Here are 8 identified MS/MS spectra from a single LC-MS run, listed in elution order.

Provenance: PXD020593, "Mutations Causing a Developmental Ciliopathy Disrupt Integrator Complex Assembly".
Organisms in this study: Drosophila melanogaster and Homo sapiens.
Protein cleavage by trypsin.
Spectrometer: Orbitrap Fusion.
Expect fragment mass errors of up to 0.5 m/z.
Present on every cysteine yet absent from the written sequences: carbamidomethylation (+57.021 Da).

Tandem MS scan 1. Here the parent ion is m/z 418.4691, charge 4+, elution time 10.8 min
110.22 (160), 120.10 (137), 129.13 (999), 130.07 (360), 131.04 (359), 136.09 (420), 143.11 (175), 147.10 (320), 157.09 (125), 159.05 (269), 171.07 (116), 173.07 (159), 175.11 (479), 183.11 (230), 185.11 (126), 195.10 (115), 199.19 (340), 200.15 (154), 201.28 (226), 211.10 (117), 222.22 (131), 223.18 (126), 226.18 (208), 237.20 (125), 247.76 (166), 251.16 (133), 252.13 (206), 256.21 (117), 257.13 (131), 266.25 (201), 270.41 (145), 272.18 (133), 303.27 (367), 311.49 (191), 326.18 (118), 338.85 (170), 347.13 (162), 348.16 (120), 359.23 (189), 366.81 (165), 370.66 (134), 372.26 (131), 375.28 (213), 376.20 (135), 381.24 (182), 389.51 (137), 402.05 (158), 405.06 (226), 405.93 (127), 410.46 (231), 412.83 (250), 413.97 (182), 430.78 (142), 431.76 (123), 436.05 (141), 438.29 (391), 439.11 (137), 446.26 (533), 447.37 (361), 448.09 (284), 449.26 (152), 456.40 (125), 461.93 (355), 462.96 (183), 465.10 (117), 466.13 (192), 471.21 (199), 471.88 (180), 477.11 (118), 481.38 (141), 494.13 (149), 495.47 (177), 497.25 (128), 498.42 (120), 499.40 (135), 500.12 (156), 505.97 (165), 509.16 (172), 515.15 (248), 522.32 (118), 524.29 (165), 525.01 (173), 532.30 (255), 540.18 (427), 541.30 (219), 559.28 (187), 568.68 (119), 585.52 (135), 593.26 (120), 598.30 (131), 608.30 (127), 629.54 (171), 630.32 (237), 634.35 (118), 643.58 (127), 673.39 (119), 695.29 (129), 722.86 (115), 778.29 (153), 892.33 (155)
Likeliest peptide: IISATGVHNHTPHMR (0.99)
Precursor mass error: +0.1 ppm
Peaks accounted for: 110.22 -> imm. H; 175.11 -> y1; 199.19 -> a2; 540.18 -> y4; 593.26 -> y10^2+; 722.86 -> y13^2+; 778.29 -> y6; 892.33 -> y7

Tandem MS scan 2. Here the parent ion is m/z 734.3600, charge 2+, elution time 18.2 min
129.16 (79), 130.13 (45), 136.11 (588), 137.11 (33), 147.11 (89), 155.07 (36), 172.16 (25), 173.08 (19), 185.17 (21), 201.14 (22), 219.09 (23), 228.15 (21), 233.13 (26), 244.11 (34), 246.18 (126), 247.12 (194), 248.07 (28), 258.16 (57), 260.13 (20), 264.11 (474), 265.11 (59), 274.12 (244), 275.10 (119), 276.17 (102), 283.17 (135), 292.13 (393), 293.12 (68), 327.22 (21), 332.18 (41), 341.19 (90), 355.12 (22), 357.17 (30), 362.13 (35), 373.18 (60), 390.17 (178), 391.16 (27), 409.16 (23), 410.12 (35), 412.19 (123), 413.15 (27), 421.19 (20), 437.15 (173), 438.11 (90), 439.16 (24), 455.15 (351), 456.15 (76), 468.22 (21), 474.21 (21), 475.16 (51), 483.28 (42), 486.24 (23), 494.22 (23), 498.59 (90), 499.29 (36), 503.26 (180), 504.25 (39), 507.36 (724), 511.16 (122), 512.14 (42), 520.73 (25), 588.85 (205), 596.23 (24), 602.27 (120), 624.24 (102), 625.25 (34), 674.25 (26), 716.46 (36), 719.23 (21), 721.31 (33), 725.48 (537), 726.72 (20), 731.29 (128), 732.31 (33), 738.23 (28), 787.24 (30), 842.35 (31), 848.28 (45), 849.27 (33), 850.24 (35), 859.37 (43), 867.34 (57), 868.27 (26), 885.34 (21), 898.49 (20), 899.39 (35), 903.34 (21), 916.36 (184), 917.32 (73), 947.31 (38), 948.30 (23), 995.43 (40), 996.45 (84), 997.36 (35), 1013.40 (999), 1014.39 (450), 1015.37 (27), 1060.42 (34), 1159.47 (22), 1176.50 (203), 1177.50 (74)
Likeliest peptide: QYYPGQEVINEK (0.99)
Precursor mass error: +0.9 ppm
Peaks accounted for: 136.11 -> imm. Y; 147.11 -> y1; 258.16 -> y2-H2O; 264.11 -> a2; 274.12 -> b2-H2O; 292.13 -> b2; 373.18 -> y3-NH3; 390.17 -> y3; 391.16 -> y3 M+1; 437.15 -> b3-H2O; 455.15 -> b3; 456.15 -> b3 M+1; 486.24 -> y4-NH3; 503.26 -> y4; 504.25 -> y4 M+1; 507.36 -> y9^2+; 588.85 -> y10^2+; 602.27 -> y5; 719.23 -> b6-H2O; 725.48 -> precursor-H2O^2+; 731.29 -> y6; 732.31 -> y6 M+1; 842.35 -> y7-NH3; 848.28 -> b7-H2O; 859.37 -> y7; 898.49 -> y8-H2O; 899.39 -> y8-NH3; 916.36 -> y8; 917.32 -> y8 M+1; 947.31 -> b8-H2O; 995.43 -> y9-H2O; 996.45 -> y9-NH3; 997.36 -> y9-NH3 M+1; 1013.40 -> y9; 1014.39 -> y9 M+1; 1060.42 -> b9-H2O; 1159.47 -> y10-NH3; 1176.50 -> y10; 1177.50 -> y10 M+1

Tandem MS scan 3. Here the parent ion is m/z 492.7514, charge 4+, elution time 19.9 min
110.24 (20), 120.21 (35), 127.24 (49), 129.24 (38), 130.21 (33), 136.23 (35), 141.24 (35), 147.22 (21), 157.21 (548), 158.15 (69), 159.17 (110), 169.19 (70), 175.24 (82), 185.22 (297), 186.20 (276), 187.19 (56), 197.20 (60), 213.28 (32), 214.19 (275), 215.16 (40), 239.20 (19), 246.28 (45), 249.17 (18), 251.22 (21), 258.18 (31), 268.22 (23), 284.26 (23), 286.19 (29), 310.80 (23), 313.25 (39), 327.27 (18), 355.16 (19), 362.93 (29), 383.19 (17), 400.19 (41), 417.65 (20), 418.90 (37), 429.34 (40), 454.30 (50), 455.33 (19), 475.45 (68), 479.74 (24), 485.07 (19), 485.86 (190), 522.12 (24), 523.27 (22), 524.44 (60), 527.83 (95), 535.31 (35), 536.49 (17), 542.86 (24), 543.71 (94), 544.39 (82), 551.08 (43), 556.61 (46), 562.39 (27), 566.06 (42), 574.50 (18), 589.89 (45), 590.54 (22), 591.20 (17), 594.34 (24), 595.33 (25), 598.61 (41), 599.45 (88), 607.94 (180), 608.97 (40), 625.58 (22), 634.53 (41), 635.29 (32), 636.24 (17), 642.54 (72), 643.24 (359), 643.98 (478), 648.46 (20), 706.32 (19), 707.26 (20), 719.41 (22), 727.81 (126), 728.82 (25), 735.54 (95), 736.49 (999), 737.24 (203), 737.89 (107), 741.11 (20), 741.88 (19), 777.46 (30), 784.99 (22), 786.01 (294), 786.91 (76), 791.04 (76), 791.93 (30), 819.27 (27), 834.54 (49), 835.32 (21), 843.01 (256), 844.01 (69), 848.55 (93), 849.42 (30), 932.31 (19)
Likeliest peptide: ALVNVWAQHLSEECRR (0.99)
Precursor mass error: -1.6 ppm
Peaks accounted for: 157.21 -> a2 or y1-H2O; 159.17 -> imm. W; 175.24 -> y1; 185.22 -> b2; 284.26 -> b3; 543.71 -> y8^2+; 607.94 -> y9^2+; 643.24 -> y10^2+; 727.81 -> y11-NH3^2+ or y11-H2O^2+; 736.49 -> y11^2+; 786.01 -> y12^2+; 843.01 -> y13^2+

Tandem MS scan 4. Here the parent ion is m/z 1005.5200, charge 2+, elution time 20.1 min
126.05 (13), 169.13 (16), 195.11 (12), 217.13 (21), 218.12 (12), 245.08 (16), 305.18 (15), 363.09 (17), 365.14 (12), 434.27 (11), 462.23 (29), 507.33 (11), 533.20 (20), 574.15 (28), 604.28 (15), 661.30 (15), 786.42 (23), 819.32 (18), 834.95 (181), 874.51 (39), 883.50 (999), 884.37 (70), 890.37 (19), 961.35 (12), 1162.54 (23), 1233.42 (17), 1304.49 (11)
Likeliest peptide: LMPPPAVAASNAAGTSPTASAK (0.99)
Precursor mass error: +0.1 ppm
Peaks accounted for: 217.13 -> a2; 245.08 -> b2; 305.18 -> y3; 574.15 -> y6; 661.30 -> y7; 786.42 -> y18^2+; 819.32 -> y9; 834.95 -> y19^2+; 874.51 -> y20-H2O^2+; 883.50 -> y20^2+; 890.37 -> y10; 1162.54 -> y13

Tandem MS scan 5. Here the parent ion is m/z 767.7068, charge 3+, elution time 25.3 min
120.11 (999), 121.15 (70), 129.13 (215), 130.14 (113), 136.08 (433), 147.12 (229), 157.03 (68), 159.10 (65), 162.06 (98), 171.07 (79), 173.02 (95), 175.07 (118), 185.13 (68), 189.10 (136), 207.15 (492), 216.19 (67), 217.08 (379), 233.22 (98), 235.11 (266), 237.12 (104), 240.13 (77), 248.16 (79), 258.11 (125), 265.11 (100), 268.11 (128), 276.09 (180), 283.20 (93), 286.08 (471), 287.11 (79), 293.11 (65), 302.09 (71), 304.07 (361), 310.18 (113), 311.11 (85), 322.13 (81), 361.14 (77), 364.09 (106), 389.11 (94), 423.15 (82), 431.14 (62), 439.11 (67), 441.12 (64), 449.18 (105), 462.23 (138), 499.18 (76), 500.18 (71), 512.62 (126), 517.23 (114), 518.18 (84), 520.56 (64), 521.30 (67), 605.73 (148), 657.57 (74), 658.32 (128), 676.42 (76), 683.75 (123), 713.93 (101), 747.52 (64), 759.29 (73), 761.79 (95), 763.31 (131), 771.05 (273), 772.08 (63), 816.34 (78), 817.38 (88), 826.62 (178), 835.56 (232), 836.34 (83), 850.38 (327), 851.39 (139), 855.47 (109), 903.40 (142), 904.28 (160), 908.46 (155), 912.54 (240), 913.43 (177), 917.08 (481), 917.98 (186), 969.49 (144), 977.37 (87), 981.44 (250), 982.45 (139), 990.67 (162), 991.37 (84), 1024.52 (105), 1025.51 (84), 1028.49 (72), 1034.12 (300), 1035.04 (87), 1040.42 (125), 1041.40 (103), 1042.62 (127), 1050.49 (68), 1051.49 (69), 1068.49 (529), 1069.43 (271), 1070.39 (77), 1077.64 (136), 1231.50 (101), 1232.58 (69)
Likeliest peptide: FSSFYENTDGLHSSLVQIEK (0.99)
Precursor mass error: +1.1 ppm
Peaks accounted for: 120.11 -> imm. F; 129.13 -> y1-H2O; 136.08 -> imm. Y; 147.12 -> y1; 207.15 -> a2; 217.08 -> b2-H2O; 235.11 -> b2; 258.11 -> y2-H2O; 276.09 -> y2; 304.07 -> b3-H2O; 322.13 -> b3; 389.11 -> y3; 517.23 -> y4; 605.73 -> y11^2+ or y16-H2O^3+; 713.93 -> y13^2+; 771.05 -> y14^2+; 816.34 -> y7; 835.56 -> y15^2+; 903.40 -> y8; 917.08 -> y16^2+; 990.67 -> y17^2+; 1034.12 -> y18^2+; 1040.42 -> y9; 1041.40 -> y9 M+1; 1077.64 -> y19^2+

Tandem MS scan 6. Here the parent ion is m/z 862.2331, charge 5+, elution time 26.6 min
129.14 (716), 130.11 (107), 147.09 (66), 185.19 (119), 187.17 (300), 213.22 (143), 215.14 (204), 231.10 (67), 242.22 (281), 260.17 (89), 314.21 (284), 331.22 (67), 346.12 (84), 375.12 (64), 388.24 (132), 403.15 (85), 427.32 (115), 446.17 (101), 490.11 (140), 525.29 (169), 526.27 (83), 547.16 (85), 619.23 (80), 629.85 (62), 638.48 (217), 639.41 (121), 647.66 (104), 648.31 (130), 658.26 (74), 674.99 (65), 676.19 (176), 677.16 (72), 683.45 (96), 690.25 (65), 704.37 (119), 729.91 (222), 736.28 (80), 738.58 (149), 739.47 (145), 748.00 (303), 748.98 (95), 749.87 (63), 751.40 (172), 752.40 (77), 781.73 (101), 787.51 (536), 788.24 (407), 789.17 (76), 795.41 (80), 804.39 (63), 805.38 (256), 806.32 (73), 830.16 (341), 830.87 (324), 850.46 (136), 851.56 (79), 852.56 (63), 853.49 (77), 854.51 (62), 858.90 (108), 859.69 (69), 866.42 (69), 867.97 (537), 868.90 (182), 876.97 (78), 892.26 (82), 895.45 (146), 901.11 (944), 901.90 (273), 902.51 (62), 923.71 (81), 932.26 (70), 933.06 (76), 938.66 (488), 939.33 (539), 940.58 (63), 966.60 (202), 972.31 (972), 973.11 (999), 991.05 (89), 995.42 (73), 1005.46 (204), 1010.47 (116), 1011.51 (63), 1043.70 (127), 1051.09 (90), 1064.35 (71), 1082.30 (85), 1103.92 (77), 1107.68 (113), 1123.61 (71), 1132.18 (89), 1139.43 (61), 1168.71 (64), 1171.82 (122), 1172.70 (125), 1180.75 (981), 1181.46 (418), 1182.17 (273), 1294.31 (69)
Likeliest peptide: DSKDTEESGDDDVTIVLKPGPQTEQQKENLCVLLHGALK (0.99)
Precursor mass error: +0.4 ppm
Peaks accounted for: 129.14 -> y1-H2O; 147.09 -> y1; 242.22 -> y2-H2O; 260.17 -> y2; 314.21 -> y3-NH3 or b3-NH3; 388.24 -> y4; 403.15 -> b7^2+; 446.17 -> b4; 525.29 -> y5; 547.16 -> b5; 638.48 -> y6; 647.66 -> b12^2+; 658.26 -> b6-H2O; 676.19 -> b6; 677.16 -> b6 M+1; 736.28 -> y19^3+; 748.00 -> b14^2+ or y13^2+; 751.40 -> y7; 752.40 -> y7 M+1; 787.51 -> y21^3+; 788.24 -> b7-NH3; 789.17 -> b7-NH3 M+1; 805.38 -> b7; 806.32 -> b7 M+1; 830.16 -> y22^3+; 850.46 -> y8; 851.56 -> y8 M+1; 858.90 -> precursor-H2O^5+; 867.97 -> y23^3+; 892.26 -> b8; 901.11 -> y24^3+; 932.26 -> b9-NH3; 938.66 -> b26^3+ or y25^3+; 940.58 -> y16^2+; 972.31 -> y26^3+; 991.05 -> y17^2+; 1005.46 -> y27^3+; 1010.47 -> y9; 1011.51 -> y9 M+1; 1064.35 -> b10; 1103.92 -> y19^2+; 1132.18 -> y20^2+; 1139.43 -> y31^3+; 1180.75 -> y21^2+; 1294.31 -> b12

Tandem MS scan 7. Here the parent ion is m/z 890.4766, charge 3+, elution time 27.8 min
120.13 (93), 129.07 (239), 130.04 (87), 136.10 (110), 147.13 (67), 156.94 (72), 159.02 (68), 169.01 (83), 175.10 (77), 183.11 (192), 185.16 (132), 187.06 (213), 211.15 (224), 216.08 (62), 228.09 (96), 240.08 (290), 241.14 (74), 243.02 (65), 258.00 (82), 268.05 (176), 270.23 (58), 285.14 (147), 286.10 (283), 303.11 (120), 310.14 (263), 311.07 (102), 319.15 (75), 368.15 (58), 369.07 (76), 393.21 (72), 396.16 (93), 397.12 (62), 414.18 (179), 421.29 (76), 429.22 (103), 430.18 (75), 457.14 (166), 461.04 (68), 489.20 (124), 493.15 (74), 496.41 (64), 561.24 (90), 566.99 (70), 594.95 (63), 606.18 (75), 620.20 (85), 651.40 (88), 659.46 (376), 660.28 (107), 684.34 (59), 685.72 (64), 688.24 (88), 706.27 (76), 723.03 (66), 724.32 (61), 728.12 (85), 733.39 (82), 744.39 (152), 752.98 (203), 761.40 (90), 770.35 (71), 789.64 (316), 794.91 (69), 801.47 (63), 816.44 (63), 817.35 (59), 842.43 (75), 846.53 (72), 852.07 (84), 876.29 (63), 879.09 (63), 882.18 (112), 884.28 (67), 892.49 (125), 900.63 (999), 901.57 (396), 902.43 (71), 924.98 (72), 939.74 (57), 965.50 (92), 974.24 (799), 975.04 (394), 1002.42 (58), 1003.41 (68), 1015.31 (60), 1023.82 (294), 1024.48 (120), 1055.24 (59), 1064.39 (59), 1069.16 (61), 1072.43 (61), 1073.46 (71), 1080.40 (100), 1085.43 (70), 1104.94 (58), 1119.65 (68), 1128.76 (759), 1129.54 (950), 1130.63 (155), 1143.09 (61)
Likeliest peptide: EGVQPLVFPTDLSVDKQQGAAGLTAK (0.99)
Precursor mass error: +0.3 ppm
Peaks accounted for: 120.13 -> imm. F; 129.07 -> y1-H2O; 147.13 -> y1; 159.02 -> a2; 169.01 -> b2-H2O; 187.06 -> b2; 258.00 -> a3; 268.05 -> b3-H2O; 286.10 -> b3; 319.15 -> y3; 396.16 -> b4-H2O; 414.18 -> b4; 489.20 -> y5; 688.24 -> y8; 744.39 -> y15^2+; 752.98 -> y22^3+; 801.47 -> y16^2+; 816.44 -> y9; 852.07 -> y17^2+; 900.63 -> y18^2+; 974.24 -> y19^2+; 1023.82 -> y20^2+; 1080.40 -> y21^2+; 1128.76 -> y22^2+

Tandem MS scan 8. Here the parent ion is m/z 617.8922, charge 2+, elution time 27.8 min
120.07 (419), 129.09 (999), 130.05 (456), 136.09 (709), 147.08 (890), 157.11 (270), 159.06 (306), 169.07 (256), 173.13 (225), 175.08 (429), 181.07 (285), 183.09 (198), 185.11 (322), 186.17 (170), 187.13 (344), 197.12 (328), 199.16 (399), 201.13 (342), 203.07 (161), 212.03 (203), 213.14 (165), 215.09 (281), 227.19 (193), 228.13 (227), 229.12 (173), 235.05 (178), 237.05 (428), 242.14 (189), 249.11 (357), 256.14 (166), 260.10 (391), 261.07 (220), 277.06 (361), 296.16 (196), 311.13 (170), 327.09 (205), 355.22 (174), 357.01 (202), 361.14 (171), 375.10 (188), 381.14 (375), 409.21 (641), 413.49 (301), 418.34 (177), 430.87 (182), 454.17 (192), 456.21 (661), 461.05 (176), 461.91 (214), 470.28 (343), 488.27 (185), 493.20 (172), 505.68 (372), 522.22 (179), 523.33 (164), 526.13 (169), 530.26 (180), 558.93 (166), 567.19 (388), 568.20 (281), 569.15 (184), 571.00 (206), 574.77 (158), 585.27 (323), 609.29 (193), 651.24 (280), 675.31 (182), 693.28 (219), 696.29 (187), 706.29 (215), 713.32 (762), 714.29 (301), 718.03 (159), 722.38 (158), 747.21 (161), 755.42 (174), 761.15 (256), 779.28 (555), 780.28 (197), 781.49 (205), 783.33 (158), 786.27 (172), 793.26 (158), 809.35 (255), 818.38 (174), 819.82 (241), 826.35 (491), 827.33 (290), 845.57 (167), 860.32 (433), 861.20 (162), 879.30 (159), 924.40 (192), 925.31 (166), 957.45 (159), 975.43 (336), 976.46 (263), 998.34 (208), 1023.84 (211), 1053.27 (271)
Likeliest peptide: (-17.03)-QIALLKEPVIK (0.99)
Precursor mass error: +0.2 ppm
Peaks accounted for: 129.09 -> y1-H2O; 147.08 -> y1; 197.12 -> a2; 242.14 -> y2-H2O; 260.10 -> y2; 296.16 -> b3; 409.21 -> b4; 456.21 -> y4; 470.28 -> y8^2+; 505.68 -> y9^2+; 522.22 -> b5; 585.27 -> y5; 713.32 -> y6; 714.29 -> y6 M+1; 779.28 -> b7; 780.28 -> b7 M+1; 826.35 -> y7; 827.33 -> y7 M+1; 957.45 -> b9-H2O; 975.43 -> b9; 976.46 -> b9 M+1